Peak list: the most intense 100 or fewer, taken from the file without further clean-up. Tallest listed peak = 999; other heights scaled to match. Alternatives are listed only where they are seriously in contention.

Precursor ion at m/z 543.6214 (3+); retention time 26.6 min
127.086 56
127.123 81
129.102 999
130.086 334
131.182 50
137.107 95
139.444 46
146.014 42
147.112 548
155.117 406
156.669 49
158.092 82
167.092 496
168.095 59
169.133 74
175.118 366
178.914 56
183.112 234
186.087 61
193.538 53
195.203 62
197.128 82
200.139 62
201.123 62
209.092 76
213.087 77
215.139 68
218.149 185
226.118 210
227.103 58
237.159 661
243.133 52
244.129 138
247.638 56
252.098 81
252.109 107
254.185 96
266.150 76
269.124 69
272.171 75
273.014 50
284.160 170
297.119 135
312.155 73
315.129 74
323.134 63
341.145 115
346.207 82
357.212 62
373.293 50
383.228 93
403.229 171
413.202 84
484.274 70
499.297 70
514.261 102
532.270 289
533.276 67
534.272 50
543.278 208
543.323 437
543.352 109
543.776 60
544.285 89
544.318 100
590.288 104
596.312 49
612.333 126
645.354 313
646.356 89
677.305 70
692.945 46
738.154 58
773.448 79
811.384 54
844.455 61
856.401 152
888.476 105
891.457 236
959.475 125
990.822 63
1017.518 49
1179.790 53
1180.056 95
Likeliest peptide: (+26.02)-VKETQEDKLEGGAAK 90%
Mods: an acetaldehyde adduct on the N-terminus
Error: +0.4 ppm
Explained intensity: 46%
Backbone bonds with an ion: 12 of 14
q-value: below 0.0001
Observed mass: 1627.842 Da
Peak annotations: 129.102: y1-H2O+, 130.086: y1-NH3+, 147.112: y1+, 183.112: b3-H2O++, 186.087: internal GGA, 200.139: y2-H2O+, 201.123: y2-NH3+, 218.149: y2+, 237.159: b2-NH3+, 254.185: b2+, 315.129: internal EGGA, 346.207: y4+, 357.212: internal DKL, 383.228: b3+, 403.229: y5+, 484.274: b4+, 514.261: y6-H2O+, 532.270: y6+, 533.276: y6+ isotope, 612.333: b5+, 645.354: y7+, 646.356: y7+ isotope, 773.448: y8+, 856.401: b7+, 888.476: y9+, 1017.518: y10+

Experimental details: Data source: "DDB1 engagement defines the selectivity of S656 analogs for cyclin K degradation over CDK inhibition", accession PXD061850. The sample is from Homo sapiens. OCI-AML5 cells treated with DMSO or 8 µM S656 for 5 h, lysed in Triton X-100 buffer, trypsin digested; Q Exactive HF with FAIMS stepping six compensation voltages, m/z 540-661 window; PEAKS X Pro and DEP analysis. Conditions of this sample: strain: OCI-AML5; material: cells. The enzyme used for digestion was trypsin. Instrument: Q Exactive HF (fragmentation by HCD).